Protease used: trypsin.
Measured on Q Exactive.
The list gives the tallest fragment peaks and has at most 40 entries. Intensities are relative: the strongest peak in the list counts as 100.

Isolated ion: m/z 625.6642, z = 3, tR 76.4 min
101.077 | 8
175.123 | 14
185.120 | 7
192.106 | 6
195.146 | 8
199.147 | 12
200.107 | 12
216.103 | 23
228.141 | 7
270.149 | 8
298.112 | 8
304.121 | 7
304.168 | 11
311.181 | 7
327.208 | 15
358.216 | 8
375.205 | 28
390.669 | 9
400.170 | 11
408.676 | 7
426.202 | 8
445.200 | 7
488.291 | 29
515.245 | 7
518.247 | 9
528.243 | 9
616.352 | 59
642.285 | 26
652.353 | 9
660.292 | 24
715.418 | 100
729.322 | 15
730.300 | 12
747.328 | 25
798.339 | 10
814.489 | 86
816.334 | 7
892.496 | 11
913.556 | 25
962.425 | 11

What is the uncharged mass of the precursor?
Multiplying (m/z − 1.00728) by 3 gives a neutral mass of 1873.971 Da.

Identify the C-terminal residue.
Arginine, written R.

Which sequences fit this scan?
QSIDTDSSQVVVQIAER - almost certain

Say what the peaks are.
175.123 = y1+ | 199.147 = int(VV) | 216.103 = b2+ | 228.141 = int(QV) | 304.121 = int(TDS) | 304.168 = y2+ | 311.181 = b3-H2O+ | 327.208 = int(QVV) | 358.216 = y6++ | 375.205 = y3+ | 426.202 = b4-H2O+ | 445.200 = int(IDTD) | 488.291 = y4+ | 528.243 = b5-NH3+ | 616.352 = y5+ | 642.285 = b6-H2O+ | 660.292 = b6+ | 715.418 = y6+ | 729.322 = b7-H2O+ | 730.300 = b7-NH3+ | 747.328 = b7+ | 814.489 = y7+ | 816.334 = b8-H2O+ | 913.556 = y8+ | 962.425 = b9+

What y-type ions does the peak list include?
y1, y2, y3, y4, y5, y6, y7 and y8.

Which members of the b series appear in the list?
b2, b6, b7 and b9.